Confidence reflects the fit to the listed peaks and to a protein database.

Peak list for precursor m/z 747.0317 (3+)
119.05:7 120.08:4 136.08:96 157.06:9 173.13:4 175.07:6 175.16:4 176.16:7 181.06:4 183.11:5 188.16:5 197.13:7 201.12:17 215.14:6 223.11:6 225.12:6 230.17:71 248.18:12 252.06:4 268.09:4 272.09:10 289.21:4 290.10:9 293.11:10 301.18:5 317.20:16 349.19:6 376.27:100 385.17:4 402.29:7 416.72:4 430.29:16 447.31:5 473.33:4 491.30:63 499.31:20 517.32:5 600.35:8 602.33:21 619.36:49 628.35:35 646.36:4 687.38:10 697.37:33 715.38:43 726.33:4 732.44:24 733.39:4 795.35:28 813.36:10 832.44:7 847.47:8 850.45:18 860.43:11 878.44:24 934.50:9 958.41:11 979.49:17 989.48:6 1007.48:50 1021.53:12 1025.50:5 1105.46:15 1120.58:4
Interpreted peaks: y1 at 376.27, y2 at 491.30, y3 at 619.36, y4 at 732.44, y5 at 847.47, y6 at 934.50, y7 at 1021.53, b1 at 317.20, b2 at 430.29, b4 at 726.33, b5 at 813.36, b7 at 1105.46, y3-NH3 at 602.33, y3-H2O++ at 301.18, b3-H3PO4 at 499.31, b4-H3PO4 at 628.35, b5-H3PO4 at 715.38, b5-H2O at 795.35, b6-H3PO4 at 878.44, b6-H2O at 958.41, b7-H3PO4 at 1007.48, a1 at 289.21, a2 at 402.29, int. SS-H2O at 157.06, int. LS-CO at 173.13, int. SS at 175.07, int. LS-H2O at 183.11, int. LS at 201.12, int. SSD-H2O at 272.09, int. SSD at 290.10, int. YE at 293.11, Y immonium at 136.08, whole tag at 230.17
Sequence: [TMT6plex]-SLS[Phospho]ESYELSSDLQDK[TMT6plex] (80%); or [TMT6plex]-SLSES[Phospho]YELSSDLQDK[TMT6plex] (20%)
Source protein: IQ motif and SEC7 domain-containing protein 1 (IQSEC1, Q6DN90)
Location: 105-119
Protein's organism: Homo sapiens
Measured neutral mass: 2238.073 Da

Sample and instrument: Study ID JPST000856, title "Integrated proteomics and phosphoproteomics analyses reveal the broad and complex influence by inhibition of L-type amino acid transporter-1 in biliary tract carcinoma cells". Sampled organism(s): Homo sapiens. The sample: strain: KKU-100; material: biliary tract cancer cells; extract: IMAC phosphopeptide enrichment. The digesting enzyme was trypsin. Acquired on Q Exactive.